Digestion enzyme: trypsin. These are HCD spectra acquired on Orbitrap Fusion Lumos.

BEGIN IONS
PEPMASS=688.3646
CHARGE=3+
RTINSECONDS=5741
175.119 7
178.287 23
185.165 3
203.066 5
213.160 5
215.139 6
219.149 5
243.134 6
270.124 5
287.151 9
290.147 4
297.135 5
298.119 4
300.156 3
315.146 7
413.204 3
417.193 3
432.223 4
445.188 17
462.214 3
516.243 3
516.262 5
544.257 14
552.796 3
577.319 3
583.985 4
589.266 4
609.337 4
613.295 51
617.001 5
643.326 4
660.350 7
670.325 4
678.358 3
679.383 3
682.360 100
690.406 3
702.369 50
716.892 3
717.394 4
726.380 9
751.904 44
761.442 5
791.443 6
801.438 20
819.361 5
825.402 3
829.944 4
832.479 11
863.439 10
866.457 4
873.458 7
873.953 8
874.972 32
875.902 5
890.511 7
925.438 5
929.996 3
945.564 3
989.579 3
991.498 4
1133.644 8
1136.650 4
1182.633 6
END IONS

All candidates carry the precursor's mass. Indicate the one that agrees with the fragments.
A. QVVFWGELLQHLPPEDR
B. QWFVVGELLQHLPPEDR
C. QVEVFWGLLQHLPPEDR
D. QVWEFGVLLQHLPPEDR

It is B, QWFVVGELLQHLPPEDR.

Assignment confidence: almost certain, 99%
Identified fragments:
  682.36 p-H2O+++
  613.30 y5
  702.37 y12++
  751.90 y13++
  874.97 y15++
  801.44 y14++
  445.19 b3-NH3
  544.26 b4-NH3
  863.44 y7
  726.38 y6
  287.15 a2
  315.15 b2
  175.12 y1
  660.35 b5
  243.13 int(EL)
  215.14 int(EL-CO)
  1182.63 b10-H2O
  297.14 b2-H2O
  290.15 y2
  432.22 y7++
  643.33 b5-NH3
  991.50 y8
  866.46 y15-NH3++
  609.34 y10++
  717.39 b12-H2O++ M+1
  298.12 b2-NH3
  716.89 b12-H2O++
  516.24 y4
  552.80 y9++
  300.16 int(GEL)
  462.21 b3